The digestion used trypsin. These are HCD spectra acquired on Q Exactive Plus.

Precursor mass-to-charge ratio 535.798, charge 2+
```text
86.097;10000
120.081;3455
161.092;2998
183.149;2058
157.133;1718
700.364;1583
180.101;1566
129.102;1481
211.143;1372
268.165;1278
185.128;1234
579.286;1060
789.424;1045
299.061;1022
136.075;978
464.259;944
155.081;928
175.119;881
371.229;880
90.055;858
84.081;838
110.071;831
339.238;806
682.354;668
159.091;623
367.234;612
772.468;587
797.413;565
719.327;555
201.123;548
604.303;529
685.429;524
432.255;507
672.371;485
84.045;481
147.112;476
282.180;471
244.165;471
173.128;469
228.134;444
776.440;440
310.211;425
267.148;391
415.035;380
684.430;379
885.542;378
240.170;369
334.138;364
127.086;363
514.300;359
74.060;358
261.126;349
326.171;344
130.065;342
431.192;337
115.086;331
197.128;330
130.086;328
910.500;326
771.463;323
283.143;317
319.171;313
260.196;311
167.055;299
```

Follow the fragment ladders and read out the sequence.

The 2+ precursor at m/z 535.798 corresponds to a neutral mass of 1069.581 Da.

y series (read from the C-terminus; start 19.018, water plus a proton):
y1 90.055: +71.037 = A
y2 161.092: +71.037 = A
y4 371.229: +210.137 = maybe L/I + P; order not shown
Beyond the last y ion, up to the whole peptide (MH+): 699.36 = an unassigned stretch

Start at 1.007 (a proton) and follow the b series from the N-terminus:
b2 155.081: +154.074 = maybe G + P; order not shown
b3 268.165: +113.084 = L/I
b4 367.234: +99.069 = V
b5 514.300: +147.066 = F
b(n) 700.364: +186.064 = maybe W, or A + D, or E + G; order not shown
b(n) 797.413: +97.049 = P
b(n) 910.500: +113.087 = L/I
The gap from the last b ion to the whole peptide (MH+, less water) is 142.08, which corresponds to maybe A + A

That gives <154.074>LVF<186.064>PLAA; these steps do not settle the rest. L = Leu or Ile.

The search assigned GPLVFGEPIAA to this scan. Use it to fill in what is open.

154.074 Da is GP, whose residues add up to 154.074.
186.064 Da is GE, whose residues add up to 186.064.
Calculated mass 1069.581 Da; observed 1069.581 Da.

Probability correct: 0.99
Fragment matches: 86.097 is L/I immonium, 120.081 is F immonium, 161.092 is y2, 183.149 is internal-PL-CO, 157.133 is internal-IA-CO, 700.364 is b7, 211.143 is internal-PL, 268.165 is b3, 185.128 is internal-IA, 155.081 is b2, 371.229 is y4, 90.055 is y1, 339.238 is a4, 682.354 is b7-H2O, 367.234 is b4, 797.413 is b8, 672.371 is a7, 84.045 is E-H2O immonium, 282.180 is internal-PIA, 310.211 is internal-PLV, 240.170 is a3, 334.138 is internal-FGE, 127.086 is a2, 514.300 is b5, 431.192 is internal-FGEP, 910.500 is b9